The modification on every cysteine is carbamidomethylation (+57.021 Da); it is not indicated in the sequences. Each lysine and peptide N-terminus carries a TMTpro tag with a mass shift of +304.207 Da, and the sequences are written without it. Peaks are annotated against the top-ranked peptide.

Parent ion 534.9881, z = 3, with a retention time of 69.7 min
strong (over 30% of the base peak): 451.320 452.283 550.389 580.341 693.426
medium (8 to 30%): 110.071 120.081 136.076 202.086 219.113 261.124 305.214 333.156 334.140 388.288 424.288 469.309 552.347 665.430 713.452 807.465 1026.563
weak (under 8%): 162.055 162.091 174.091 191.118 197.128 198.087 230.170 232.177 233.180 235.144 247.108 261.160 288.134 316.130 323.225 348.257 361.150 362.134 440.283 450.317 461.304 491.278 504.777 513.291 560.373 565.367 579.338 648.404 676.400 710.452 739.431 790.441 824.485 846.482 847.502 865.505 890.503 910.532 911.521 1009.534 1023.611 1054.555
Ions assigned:
m/z 451.320: y1
m/z 550.389: y2
m/z 713.452: y3
m/z 910.532: y5
m/z 1023.611: y6
m/z 452.283: b1
m/z 580.341: b2
m/z 693.426: b3
m/z 807.465: b4
m/z 890.503: b5
m/z 676.400: b3-NH3
m/z 790.441: b4-NH3
m/z 424.288: a1
m/z 552.347: a2
m/z 665.430: a3
m/z 198.087: NT(-18.01) internal
m/z 219.113: T(-18.01)Y-CO internal
m/z 247.108: T(-18.01)Y internal
m/z 361.150: NT(-18.01)Y internal
m/z 120.081: immonium F
m/z 136.076: immonium Y
m/z 305.214: whole tag
Call: FQINT(-18.01)YVK
How sure: high, 90%
Modified residues: dehydration on T5
Formula: C64[13C]14H121N13[15N]4O18
Mass error: -0.1 ppm
Matched intensity: 67%
Bond coverage: 7 of 7
Protein's organism: Rattus norvegicus
Residues whose order the peaks leave open: none

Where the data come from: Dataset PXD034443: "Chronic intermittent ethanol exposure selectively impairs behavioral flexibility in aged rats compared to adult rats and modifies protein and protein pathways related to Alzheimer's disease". Derived from Rattus norvegicus. Sample conditions: material: hippocampus; time: aged (70 weeks old at start); tmt mix: ethanol gavage and water gavage rats; fraction: 18. enzyme=trypsin. For these measurements the instrument was Q Exactive HF.